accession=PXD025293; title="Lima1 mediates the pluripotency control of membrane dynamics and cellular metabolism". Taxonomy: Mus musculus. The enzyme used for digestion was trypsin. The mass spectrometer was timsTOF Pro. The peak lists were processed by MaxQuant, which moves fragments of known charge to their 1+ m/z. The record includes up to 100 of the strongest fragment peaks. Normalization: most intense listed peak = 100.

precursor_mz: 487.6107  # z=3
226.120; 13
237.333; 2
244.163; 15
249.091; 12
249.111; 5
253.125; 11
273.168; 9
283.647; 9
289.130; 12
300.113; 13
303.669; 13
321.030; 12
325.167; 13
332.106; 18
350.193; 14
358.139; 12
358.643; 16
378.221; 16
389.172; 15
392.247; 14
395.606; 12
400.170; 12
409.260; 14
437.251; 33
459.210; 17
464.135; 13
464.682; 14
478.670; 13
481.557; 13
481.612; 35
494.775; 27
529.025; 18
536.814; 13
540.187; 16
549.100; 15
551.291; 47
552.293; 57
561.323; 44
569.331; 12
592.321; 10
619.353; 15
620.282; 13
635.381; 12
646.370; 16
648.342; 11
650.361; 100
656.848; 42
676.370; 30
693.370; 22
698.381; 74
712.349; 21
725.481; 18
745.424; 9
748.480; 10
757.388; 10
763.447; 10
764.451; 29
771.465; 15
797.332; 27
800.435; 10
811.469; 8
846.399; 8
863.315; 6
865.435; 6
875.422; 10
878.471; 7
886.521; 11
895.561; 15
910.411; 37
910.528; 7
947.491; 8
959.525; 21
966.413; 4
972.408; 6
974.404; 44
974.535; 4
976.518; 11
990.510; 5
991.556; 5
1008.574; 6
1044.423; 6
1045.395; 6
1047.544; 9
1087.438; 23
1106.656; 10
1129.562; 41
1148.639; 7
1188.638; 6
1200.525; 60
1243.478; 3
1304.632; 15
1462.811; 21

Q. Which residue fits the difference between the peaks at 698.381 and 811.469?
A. The gap is 113.088, which matches leucine or isoleucine (L/I), residue mass 113.084.

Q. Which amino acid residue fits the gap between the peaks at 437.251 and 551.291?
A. The gap equals 114.040 and corresponds to asparagine (N), which has a residue mass of 114.043.

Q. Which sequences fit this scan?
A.
- HSVLNVLHSLVDK (0.99)

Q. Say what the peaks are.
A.
561.32 → y5+
698.38 → y6+
811.47 → y7+
910.53 → y8+
569.33 → y10++
437.25 → b4+
551.29 → b5+
650.36 → b6+
763.45 → b7+
745.42 → b7-H2O+
481.61 → precursor-H2O+++